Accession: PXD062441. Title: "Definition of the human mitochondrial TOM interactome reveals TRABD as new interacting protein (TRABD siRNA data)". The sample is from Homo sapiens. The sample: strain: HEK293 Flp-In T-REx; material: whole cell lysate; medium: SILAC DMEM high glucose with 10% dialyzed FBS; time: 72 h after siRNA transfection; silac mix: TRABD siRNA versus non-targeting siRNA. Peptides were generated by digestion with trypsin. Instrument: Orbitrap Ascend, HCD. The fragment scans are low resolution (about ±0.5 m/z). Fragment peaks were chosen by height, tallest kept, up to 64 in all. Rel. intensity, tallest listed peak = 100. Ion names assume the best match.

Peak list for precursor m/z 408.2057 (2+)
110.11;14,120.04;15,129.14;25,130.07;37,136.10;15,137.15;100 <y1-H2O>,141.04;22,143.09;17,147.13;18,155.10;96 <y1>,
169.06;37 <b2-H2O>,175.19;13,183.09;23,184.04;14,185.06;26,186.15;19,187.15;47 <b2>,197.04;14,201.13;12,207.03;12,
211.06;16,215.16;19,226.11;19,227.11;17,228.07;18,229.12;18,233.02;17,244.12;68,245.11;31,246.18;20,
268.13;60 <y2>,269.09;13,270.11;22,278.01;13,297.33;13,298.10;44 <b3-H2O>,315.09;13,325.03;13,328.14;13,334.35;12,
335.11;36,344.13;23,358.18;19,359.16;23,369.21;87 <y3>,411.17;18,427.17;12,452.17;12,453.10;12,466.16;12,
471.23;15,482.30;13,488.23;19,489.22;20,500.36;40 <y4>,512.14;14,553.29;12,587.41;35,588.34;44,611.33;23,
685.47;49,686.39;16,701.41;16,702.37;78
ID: EGEMTLK[Label:13C(6)15N(2)], 99%
Modifications: a heavy SILAC label on K7
Calculated monoisotopic mass: 814.3986 Da
Mass error: -2.2 ppm
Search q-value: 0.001
Source protein: Proteasome subunit alpha type-4 (PSMA4, P25789)
Protein's organism: Homo sapiens
Order not fixed by the main ion series: E1-G2